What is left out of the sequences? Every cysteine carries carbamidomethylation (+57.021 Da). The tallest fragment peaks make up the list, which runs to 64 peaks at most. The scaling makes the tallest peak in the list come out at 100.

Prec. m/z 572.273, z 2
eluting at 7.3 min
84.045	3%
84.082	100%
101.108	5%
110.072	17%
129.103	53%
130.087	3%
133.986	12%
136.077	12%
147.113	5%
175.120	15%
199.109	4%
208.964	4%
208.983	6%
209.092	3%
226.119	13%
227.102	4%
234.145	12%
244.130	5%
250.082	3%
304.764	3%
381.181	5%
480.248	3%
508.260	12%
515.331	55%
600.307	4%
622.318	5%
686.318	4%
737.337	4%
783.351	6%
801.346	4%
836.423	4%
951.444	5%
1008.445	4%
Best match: KDVDAAYM[+15.9949]SK (99%)
Molecular formula: C48H78N12O18S
Theoretical neutral mass: 1142.5278 Da
Bond coverage: 6 of 9
Protein match: Keratin, type II cytoskeletal 7 (KRT7, P08729)
Organism: Homo sapiens
Fragment matches: y1 +K (147.113); y2 +S (234.145); y3 +M[+15.9949] (381.181); y6 +AAY (686.318); y7 +D (801.346); b2 +KD (244.130); y1-18 (129.103); y1-17 (130.087); y4-64 (480.248); y6-64 (622.318); y9-64 (951.444); b2-18 (226.119); b2-17 (227.102); a1 (101.108); immonium K-17 (84.082); immonium Y (136.077)

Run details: Biological source: Homo sapiens. Proteins were proteolysed with trypsin. Spectra were acquired by HCD fragmentation; the instrument was Q Exactive HF.